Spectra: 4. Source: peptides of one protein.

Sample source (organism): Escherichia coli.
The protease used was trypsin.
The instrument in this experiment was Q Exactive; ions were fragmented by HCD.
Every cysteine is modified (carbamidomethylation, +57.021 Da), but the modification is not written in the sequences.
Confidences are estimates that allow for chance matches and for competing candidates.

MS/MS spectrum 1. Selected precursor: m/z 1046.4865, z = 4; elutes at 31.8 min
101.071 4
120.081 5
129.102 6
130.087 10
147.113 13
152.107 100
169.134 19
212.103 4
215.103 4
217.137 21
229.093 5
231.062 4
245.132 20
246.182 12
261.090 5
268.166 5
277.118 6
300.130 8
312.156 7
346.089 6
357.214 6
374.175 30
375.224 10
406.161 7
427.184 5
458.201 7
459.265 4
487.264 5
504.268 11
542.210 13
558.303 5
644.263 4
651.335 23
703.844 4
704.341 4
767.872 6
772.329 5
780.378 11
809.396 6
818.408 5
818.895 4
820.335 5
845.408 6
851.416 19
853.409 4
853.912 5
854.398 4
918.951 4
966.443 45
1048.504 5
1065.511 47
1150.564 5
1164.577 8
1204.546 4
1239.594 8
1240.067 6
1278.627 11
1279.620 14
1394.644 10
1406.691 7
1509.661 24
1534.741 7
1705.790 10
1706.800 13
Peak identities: 101.071 is immonium Q, 120.081 is immonium F, 129.102 is y(1)-H2O, 130.087 is y(1)-NH3, 147.113 is y(1), 215.103 is internal-DV, 217.137 is a(2), 229.093 is internal-NN, 231.062 is internal-DD, 245.132 is b(2), 246.182 is y(2), 261.090 is internal-ME, 268.166 is internal-AK[+68.0262], 277.118 is internal-EF, 300.130 is internal-ANN, 312.156 is internal-K[+68.0262]D, 346.089 is internal-DDD, 357.214 is y(3)-H2O, 374.175 is b(3), 375.224 is y(3), 406.161 is internal-EFE, 427.184 is internal-K[+68.0262]DD, 459.265 is a(4), 487.264 is b(4), 504.268 is y(4), 542.210 is internal-K[+68.0262]DDD, 558.303 is b(5), 651.335 is y(5), 703.844 is b(12) 2+, 704.341 is b(12) 2+ isotope, 767.872 is b(13) 2+, 780.378 is y(6), 809.396 is b(14)-H2O 2+, 818.408 is b(14) 2+, 845.408 is b(15)-NH3 2+, 851.416 is y(7), 853.912 is b(15) 2+, 966.443 is y(8), 1065.511 is y(9), 1150.564 is b(10), 1164.577 is y(10), 1239.594 is b(24) 2+, 1278.627 is b(11), 1279.620 is y(11), 1394.644 is y(12), 1406.691 is b(12), 1509.661 is y(13), 1534.741 is b(13), 1705.790 is y(14), 1706.800 is y(14) isotope
What it could be:
* LMEIAQQQHAQQQTAGADASANNAK[+68.0262]DDDVVDAEFEEVK (confidence 99%)

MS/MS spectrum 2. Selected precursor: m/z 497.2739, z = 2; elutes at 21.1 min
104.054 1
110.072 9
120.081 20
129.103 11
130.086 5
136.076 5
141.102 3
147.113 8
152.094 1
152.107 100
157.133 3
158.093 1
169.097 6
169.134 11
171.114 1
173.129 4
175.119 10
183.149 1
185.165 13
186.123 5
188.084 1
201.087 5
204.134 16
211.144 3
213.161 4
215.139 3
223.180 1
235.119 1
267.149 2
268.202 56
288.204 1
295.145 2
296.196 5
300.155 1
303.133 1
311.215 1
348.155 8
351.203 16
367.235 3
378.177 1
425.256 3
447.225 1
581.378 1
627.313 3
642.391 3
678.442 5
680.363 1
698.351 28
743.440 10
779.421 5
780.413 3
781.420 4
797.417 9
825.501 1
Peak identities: 120.081 is immonium F, 129.103 is y(1)-H2O, 130.086 is y(1)-NH3, 147.113 is y(1), 169.134 is a(1), 171.114 is internal-VA, 186.123 is y(2)-H2O, 201.087 is internal-AE, 204.134 is y(2), 267.149 is internal-FF-CO, 268.202 is a(2), 295.145 is internal-FF, 296.196 is b(2), 300.155 is internal-VAE, 348.155 is internal-AEF, 351.203 is y(3), 367.235 is b(3), 447.225 is internal-VAEF, 627.313 is y(5), 698.351 is y(6), 797.417 is y(7)
What it could be:
* K[+68.0262]VAEFFGK (confidence 99%)

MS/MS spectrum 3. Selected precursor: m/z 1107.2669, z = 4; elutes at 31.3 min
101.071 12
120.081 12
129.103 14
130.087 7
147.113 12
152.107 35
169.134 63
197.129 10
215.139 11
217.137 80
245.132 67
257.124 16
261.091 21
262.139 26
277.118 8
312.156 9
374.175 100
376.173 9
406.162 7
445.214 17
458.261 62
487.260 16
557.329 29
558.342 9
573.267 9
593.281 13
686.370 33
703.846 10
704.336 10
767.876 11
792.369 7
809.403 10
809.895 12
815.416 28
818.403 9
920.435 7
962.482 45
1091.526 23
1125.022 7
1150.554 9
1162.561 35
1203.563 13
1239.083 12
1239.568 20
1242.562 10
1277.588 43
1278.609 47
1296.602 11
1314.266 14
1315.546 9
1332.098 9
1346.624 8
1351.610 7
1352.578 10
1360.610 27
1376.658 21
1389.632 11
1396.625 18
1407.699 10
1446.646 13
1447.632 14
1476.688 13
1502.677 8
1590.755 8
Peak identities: 101.071 is immonium Q, 120.081 is immonium F, 129.103 is y(1)-H2O, 130.087 is y(1)-NH3, 147.113 is y(1), 217.137 is a(2), 245.132 is b(2), 257.124 is internal-QQ, 261.091 is internal-ME, 262.139 is y(2), 277.118 is internal-EF, 312.156 is internal-K[+68.0262]D, 374.175 is b(3), 406.162 is internal-EFE, 445.214 is internal-MEIA, 458.261 is y(3), 487.260 is b(4), 557.329 is y(4), 573.267 is y(9)-NH3 2+, 686.370 is y(5), 703.846 is b(12) 2+, 767.876 is b(13) 2+, 809.403 is b(14)-H2O 2+, 809.895 is b(14)-NH3 2+, 815.416 is y(6), 818.403 is b(14) 2+, 962.482 is y(7), 1091.526 is y(8), 1150.554 is b(10), 1162.561 is y(9), 1203.563 is y(21) 2+, 1239.083 is y(22) 2+, 1239.568 is b(24) 2+, 1277.588 is y(10), 1332.098 is y(24) 2+, 1360.610 is y(25) 2+, 1376.658 is y(11), 1446.646 is y(27) 2+, 1590.755 is y(13)
What it could be:
* LMEIAQQQHAQQQTAGADASANNAKDDDVVDAEFEEVK[+68.0262]DK (confidence 99%)

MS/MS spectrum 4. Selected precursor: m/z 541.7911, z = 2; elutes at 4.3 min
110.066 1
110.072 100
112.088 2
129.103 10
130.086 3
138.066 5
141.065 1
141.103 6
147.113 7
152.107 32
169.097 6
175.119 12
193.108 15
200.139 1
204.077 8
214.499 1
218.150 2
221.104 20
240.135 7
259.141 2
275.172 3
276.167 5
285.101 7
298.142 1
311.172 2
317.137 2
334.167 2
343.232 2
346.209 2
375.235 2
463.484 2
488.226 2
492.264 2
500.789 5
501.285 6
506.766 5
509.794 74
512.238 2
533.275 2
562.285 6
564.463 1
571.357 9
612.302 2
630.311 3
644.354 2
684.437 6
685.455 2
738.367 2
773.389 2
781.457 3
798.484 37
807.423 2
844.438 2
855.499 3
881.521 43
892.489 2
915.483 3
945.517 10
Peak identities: 110.072 is immonium H, 112.088 is immonium R-NH3, 175.119 is y(1), 221.104 is b(2)-CH4SO, 259.141 is y(2)-NH3, 276.167 is y(2), 285.101 is b(2), 375.235 is y(3), 509.794 is prec-CH4SO 2+, 533.275 is prec-NH3 2+, 571.357 is y(4), 644.354 is b(5)-CH4SO, 684.437 is y(5), 781.457 is y(6)-NH3, 798.484 is y(6), 807.423 is b(6), 881.521 is y(7)-CH4SO, 945.517 is y(7)
What it could be:
* HM[+15.9949]NIK[+68.0262]VTR (confidence 99%)

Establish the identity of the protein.
Chaperone protein DnaK (dnaK, P0A6Z0).

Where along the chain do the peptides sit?
HMNIKVTR (295-302), KVAEFFGK (352-359), LMEIAQQQHAQQQTAGADASANNAKDDDVVDAEFEEVK (598-635), LMEIAQQQHAQQQTAGADASANNAKDDDVVDAEFEEVKDK (598-637).

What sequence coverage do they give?
9% of the sequence (56 out of 638 residues).